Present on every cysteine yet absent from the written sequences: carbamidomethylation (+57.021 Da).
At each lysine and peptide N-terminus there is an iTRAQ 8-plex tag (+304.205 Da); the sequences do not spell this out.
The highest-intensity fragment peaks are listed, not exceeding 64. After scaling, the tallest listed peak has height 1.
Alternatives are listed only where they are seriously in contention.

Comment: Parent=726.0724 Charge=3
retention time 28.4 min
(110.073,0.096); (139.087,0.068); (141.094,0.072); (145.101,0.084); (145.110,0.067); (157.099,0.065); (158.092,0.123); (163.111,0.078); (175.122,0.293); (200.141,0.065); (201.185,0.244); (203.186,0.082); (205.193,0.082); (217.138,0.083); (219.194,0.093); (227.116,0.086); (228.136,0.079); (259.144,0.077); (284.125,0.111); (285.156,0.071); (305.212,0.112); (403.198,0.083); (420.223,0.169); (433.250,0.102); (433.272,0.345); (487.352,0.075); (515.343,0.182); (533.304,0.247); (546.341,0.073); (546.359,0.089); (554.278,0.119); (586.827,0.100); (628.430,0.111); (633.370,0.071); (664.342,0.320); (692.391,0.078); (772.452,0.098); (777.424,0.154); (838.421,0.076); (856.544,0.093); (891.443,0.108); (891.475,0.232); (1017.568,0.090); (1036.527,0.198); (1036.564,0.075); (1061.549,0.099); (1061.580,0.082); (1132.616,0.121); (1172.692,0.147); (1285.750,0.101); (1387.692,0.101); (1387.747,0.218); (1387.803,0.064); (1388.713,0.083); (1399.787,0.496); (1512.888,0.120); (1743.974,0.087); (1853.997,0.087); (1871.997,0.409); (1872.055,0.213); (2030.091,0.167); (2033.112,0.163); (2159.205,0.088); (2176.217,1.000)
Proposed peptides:
- QISRPSAAGINLMIGSTR (prob. 99%)
Precursor error: -6.8 ppm
Bond coverage: 12 of 17
Protein match: RNA helicase (DHX9, A0ABI7WE28)
Taxon: Felis catus
Precursor neutral mass: 2175.195 Da
Residues the ladder does not order: S3-R4, P5-A7, G15-T17
What each peak is:
y1 +R	175.122
y4 +GST	420.223
y5 +I	533.304
y6 +M	664.342
y7 +L	777.424
y8 +N	891.475
y10 +GI	1061.580
y11 +A	1132.616
y14 +PSA	1387.747
y17 +ISR	1743.974
b1 +Q	433.272
b2 +I	546.359
b9	1172.692
b9++	586.827
b10 +I	1285.750
b11 +N	1399.787
b12 +L	1512.888
y1-NH3	158.092
y2-NH3	259.144
y4-NH3	403.198
b4-NH3	772.452
p	2176.217
internal GIN	285.156
intact tag	305.212

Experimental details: Species sampled: Felis catus. Conditions of this sample: time: 7 days post-infection. The digest was prepared with trypsin. The mass spectrometer was TripleTOF 5600.